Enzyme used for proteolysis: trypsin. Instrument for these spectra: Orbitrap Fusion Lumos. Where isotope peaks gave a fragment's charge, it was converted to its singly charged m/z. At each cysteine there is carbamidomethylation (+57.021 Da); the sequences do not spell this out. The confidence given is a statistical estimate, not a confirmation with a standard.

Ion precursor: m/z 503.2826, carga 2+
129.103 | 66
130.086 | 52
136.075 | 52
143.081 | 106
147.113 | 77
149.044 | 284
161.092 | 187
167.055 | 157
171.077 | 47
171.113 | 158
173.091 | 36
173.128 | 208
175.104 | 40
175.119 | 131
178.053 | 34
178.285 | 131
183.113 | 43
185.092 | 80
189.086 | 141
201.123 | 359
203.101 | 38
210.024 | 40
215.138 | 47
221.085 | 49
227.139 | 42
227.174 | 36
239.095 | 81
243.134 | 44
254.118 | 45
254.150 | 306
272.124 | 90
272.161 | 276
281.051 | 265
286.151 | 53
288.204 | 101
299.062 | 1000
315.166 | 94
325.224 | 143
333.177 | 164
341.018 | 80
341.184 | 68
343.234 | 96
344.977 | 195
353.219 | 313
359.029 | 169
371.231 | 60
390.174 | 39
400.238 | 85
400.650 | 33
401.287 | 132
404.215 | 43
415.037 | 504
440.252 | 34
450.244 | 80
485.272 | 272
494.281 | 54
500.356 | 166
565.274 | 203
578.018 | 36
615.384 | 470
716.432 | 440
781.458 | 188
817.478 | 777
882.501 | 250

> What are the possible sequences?
STTTDVILR
Assignment confidence: 0.99

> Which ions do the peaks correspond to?
a2 = 161.092 | b2-H2O = 171.077 | y1 = 175.119 | b2 = 189.086 | b3-H2O = 272.124 | y2 = 288.204 | y7-H2O^2 = 400.238 | y3 = 401.287 | parent-H2O^2 = 494.281 | y4 = 500.356 | y5 = 615.384 | y6 = 716.432 | y7 = 817.478

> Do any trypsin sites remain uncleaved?
None present.

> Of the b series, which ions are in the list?
b2.

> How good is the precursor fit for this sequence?
The calculated value is m/z 503.2824, and the resulting error is +0.4 ppm.